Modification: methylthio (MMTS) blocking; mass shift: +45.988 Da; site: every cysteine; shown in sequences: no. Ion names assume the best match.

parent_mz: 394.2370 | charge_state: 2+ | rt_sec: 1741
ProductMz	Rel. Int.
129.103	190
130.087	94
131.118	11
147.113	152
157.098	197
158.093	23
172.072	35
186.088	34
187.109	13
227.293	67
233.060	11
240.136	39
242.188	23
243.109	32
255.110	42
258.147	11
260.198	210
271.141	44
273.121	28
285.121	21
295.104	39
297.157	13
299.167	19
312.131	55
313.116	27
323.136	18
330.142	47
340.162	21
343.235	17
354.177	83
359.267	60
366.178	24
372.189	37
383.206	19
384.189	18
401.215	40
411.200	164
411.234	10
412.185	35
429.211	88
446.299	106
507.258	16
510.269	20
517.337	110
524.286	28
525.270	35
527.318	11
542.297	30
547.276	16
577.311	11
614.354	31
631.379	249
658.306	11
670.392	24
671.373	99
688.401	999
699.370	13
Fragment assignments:
688.401 → y7
631.379 → y6
260.198 → y2
157.098 → b2
129.103 → a2
411.200 → b5-H2O
147.113 → y1
517.337 → y5
446.299 → y4
671.373 → y7-NH3
130.087 → y1-NH3
429.211 → b5
359.267 → y3
330.142 → internal GNAS
271.141 → b3
255.110 → internal NAS-H2O
401.215 → a5
240.136 → internal ASV-H2O
372.189 → internal NASV
412.185 → b5-NH3
172.072 → internal GN
186.088 → internal NA
243.109 → internal GNA
614.354 → y6-NH3
273.121 → internal NAS
670.392 → y7-H2O
242.188 → y2-H2O
158.093 → internal NA-CO
510.269 → b6-H2O
187.109 → internal SV
258.147 → internal ASV
Peptide matches:
1) VGNASVIK | 0.99
Modifications: none; Molecular formula: C34H62N10O11; Calculated monoisotopic mass: 786.4600 Da; Share of listed intensity explained: 84%; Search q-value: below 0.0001; Protein match: Pyruvate kinase (AXX17_At5g55530, A0A178UH02); Residues: 486-493; Taxon: Arabidopsis thaliana; Precursor neutral mass: 786.459 Da; Order not shown by the fragments: none

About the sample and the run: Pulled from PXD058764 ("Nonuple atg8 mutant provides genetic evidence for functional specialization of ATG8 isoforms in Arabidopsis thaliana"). Organism(s): Arabidopsis thaliana. Sample conditions: strain: Col-0; material: seedlings, 7-day-old; extract: streptavidin pull-down of biotinylated proteins, on-bead trypsin digest. Proteins were subjected to digestion with trypsin. Mass spectrometer Orbitrap Exploris 480, fragmentation HCD.